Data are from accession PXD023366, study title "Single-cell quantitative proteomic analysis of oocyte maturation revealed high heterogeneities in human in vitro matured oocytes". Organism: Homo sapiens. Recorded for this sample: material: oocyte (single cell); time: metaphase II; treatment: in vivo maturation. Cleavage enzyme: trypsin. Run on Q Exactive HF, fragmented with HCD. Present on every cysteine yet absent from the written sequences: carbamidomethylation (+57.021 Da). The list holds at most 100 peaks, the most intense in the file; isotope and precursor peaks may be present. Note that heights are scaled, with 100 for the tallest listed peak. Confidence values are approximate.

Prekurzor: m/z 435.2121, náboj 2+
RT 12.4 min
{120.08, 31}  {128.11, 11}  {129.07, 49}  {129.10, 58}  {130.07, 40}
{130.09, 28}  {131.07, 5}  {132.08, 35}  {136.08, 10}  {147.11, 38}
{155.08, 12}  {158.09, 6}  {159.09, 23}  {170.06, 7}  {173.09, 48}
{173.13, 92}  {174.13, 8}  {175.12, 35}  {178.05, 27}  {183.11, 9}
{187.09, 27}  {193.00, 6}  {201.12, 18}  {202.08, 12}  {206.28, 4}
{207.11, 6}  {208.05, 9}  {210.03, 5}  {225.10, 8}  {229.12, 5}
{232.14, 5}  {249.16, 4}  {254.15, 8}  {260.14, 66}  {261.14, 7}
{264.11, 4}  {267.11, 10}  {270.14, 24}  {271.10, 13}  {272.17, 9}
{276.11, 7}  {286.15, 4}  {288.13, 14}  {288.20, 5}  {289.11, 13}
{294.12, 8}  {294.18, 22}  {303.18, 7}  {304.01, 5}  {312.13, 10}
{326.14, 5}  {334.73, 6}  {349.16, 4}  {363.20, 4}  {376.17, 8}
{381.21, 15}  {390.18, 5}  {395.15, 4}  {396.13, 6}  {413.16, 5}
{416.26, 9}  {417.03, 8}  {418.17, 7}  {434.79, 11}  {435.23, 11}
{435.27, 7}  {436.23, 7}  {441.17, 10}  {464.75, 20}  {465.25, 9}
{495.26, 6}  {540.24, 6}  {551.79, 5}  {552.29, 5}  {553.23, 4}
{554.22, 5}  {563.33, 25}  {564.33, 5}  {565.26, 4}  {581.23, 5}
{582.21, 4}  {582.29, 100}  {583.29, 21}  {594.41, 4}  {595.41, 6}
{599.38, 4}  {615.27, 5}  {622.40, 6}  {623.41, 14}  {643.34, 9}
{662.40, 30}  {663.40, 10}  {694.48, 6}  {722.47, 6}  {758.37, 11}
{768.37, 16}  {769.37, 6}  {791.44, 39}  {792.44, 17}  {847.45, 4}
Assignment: TWSNSFK
Confidence: near certain, 99%
Theoretical neutral mass: 868.4079 Da
Error: +2.0 ppm
Backbone bonds with an ion: 6 of 6
Source protein: Sperm-egg fusion protein Juno (IZUMO1R, A6ND01)
Protein positions: 189-195
Protein's organism: Homo sapiens
Residues whose order the peaks leave open: none
Fragment matches:
m/z 147.11: y1
m/z 294.18: y2
m/z 381.21: y3
m/z 495.26: y4
m/z 582.29: y5
m/z 768.37: y6
m/z 288.13: b2
m/z 129.10: y1-H2O
m/z 130.09: y1-NH3
m/z 363.20: y3-H2O
m/z 565.26: y5-NH3
m/z 376.17: y6-NH3^2
m/z 260.14: a2
m/z 271.10: internal SNS-H2O
m/z 289.11: internal SNS
m/z 120.08: imm F
m/z 159.09: imm W
m/z 261.14: a2 M+1
m/z 583.29: y5 M+1
m/z 769.37: y6 M+1
Likely co-fragmented peptide: TVSSHEVFLQR/3 at m/z 434.90, with y1 175.12, b2 201.12, y2 303.18, y3 416.26, y4 563.33, y5 662.40, y6 791.44